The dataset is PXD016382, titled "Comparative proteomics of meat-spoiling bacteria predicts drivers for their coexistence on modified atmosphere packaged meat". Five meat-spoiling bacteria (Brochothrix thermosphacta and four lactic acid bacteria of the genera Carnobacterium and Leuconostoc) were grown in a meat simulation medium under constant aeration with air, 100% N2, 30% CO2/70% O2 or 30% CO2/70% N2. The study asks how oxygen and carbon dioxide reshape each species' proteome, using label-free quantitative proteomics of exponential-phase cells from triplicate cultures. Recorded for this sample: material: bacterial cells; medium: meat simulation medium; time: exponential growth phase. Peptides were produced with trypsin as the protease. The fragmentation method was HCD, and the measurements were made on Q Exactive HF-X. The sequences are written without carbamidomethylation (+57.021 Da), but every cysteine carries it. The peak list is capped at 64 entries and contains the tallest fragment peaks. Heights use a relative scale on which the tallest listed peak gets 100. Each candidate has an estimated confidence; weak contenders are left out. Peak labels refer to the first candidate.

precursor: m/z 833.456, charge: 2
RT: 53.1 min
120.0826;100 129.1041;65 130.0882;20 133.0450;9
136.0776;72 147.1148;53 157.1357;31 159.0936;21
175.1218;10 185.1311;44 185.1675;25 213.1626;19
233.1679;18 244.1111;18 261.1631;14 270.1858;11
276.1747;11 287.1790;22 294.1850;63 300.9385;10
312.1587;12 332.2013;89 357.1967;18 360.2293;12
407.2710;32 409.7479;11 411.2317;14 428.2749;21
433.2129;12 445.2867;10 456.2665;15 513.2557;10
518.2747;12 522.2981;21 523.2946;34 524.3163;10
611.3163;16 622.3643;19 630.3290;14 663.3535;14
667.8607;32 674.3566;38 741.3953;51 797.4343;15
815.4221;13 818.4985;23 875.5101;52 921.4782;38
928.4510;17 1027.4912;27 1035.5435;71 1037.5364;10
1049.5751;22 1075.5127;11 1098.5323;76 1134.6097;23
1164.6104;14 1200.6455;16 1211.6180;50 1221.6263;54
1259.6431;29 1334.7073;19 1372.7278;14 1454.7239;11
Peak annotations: 147.1148: y1, 294.1850: y2, 407.2710: y3, 522.2981: y4, 921.4782: y8, 1049.5751: y9, 1164.6104: y10, 1221.6263: y11, 611.3163: y11 2+, 1334.7073: y12, 667.8607: y12 2+, 741.3953: y13 2+, 185.1311: b2, 332.2013: b3, 445.2867: b4, 1259.6431: b12, 630.3290: b12 2+, 1372.7278: b13, 129.1041: y1-H2O, 130.0882: y1-NH3, 276.1747: y2-H2O, 157.1357: a2, 233.1679: int LF-CO, 261.1631: int LF, 433.2129: int FLGD, 120.0826: imm F
Putative peptide: ALFLGDKGENVDLFK
How sure: very high, 99%
Modifications: none; Calculated monoisotopic mass: 1664.8774 Da; Backbone bonds with an ion: 10 of 14; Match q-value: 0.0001; Neutral mass: 1664.897 Da; Order taken from the database: A1-L2, G8-V11